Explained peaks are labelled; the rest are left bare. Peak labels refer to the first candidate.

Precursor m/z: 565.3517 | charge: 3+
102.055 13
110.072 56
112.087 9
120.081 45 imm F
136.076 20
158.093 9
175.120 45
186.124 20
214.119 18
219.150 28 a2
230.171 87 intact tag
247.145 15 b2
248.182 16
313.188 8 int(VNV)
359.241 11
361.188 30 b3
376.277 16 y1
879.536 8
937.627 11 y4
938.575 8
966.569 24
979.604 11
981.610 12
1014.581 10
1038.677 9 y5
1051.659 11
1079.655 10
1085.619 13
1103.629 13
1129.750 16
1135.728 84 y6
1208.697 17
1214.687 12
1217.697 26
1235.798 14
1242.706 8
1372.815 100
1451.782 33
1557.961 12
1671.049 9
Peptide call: FVNVVPTFGK[TMT6plex]K[TMT6plex] (confidence 99%)
Elemental formula: C76[13C]8H134N16[15N]2O18; Precursor mass error: +0.0 ppm; Matched intensity: 36%; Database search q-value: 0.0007; From protein: Ubiquitin-like FUBI-ribosomal protein eS30 fusion protein (FAU, P62861); Protein positions: 116-126; Organism: Homo sapiens; Neutral mass: 1693.033 Da

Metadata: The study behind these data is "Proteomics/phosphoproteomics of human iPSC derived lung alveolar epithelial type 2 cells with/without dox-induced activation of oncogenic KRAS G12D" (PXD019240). In terms of species, the sample is from Homo sapiens. Sample details: strain: iPSC line with NKX2-1 GFP and SFTPC tdTomato reporters; material: iPSC-derived alveolar epithelial type 2 cells; genotype: doxycycline-inducible KRAS G12D in AAVS1; extract: whole proteome; tmt mix: doxycycline vs vehicle. Proteins were cut into peptides with trypsin. Tandem mass spectra were obtained on Q Exactive HF-X. Fragments with a clear isotope pattern were recalculated as singly charged ions.